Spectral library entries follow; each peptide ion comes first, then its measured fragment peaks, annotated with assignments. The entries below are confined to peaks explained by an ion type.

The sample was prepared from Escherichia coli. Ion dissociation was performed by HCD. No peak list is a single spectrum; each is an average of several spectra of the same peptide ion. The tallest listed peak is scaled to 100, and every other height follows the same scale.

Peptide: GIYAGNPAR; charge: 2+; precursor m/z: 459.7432
136.08	100	imm. Y
143.12	63	a2
158.09	21	y1-NH3
171.11	13	b2
175.12	89	y1
207.11	20	internal-YA-CO
229.13	7	y4²⁺
235.11	8	internal-YA
326.18	19	y3-NH3
343.21	16	y3
514.27	70	y5
585.31	65	y6
748.37	72	y7
Certainty: confident, 99%

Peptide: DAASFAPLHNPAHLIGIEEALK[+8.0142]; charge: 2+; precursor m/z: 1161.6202
110.07	100	imm. H
120.08	31	imm. F
137.12	29	y1-H2O
155.13	27	y1
159.08	27	a2
185.13	20	internal-AL
187.07	48	b2
235.11	12	internal-SF
252.11	25	internal-HN
258.11	34	b3
268.21	16	y2
327.13	38	b4-H2O
330.13	14	internal-EEA
339.25	16	y3
345.14	20	b4
348.20	14	internal-PLH
468.29	14	y4
474.20	27	b5-H2O
545.23	10	b6-H2O
563.24	12	b6
589.34	12	internal-PAHLIG
597.33	13	y5
665.32	18	b13²⁺
767.44	18	y7
910.44	11	b9
1024.48	14	b10
1192.57	13	b12
1298.75	17	y12
Certainty: confident, 99%

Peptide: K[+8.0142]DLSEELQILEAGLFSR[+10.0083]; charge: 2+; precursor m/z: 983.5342
101.07	28	imm. Q
102.06	27	imm. E
120.08	100	imm. F
185.13	66	y1
234.13	29	b2-H2O
252.14	32	b2
316.15	17	internal-DLS
346.12	17	internal-SEE
365.23	20	b3
589.33	18	y5
660.37	51	y6
789.41	28	y7
902.50	51	y8
1015.58	40	y9
1143.64	34	y10
1256.72	26	y11
Certainty: confident, 99%